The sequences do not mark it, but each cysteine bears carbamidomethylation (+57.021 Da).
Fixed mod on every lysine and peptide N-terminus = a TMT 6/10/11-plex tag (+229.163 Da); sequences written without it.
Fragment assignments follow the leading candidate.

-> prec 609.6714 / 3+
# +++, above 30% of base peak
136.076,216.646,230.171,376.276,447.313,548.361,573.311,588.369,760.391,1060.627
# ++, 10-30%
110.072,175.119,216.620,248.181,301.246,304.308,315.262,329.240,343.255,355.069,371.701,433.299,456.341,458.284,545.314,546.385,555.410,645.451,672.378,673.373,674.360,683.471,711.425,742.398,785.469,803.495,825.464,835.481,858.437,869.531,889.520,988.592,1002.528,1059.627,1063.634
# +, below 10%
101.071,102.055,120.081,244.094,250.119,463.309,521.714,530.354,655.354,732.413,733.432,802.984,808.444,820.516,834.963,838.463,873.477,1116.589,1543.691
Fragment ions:
376.276,y1
447.313,y2
548.361,y3
711.425,y4
825.464,y5
545.314,b3
673.373,b4
1002.528,b7
530.354,y3-H2O
808.444,y5-NH3
742.398,b5-H2O
101.071,immonium Q
102.055,immonium E
136.076,immonium Y
230.171,cleaved tag
Candidate: DVTQSLENYTAK (prob. 0.98)
Modified residues: only the fixed ones | Precursor error: +5.3 ppm | Share of listed intensity explained: 31% | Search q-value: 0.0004 | Protein match: Trafficking protein particle complex subunit 9 (Trappc9, E9PU02) | Residues: 493-504 | Precursor neutral mass: 1825.992 Da | Residues whose order the peaks leave open: D1-T3, S5-E7

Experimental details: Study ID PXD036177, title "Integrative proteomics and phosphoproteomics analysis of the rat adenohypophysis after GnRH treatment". Sampled organism(s): Rattus norvegicus. Conditions of this sample: material: adenohypophysis; multiplexed conditions: negative control and GnRH (gonadorelin) treated. Digestion protease: trypsin. Precursors were fragmented using HCD; instrument: Q Exactive HF.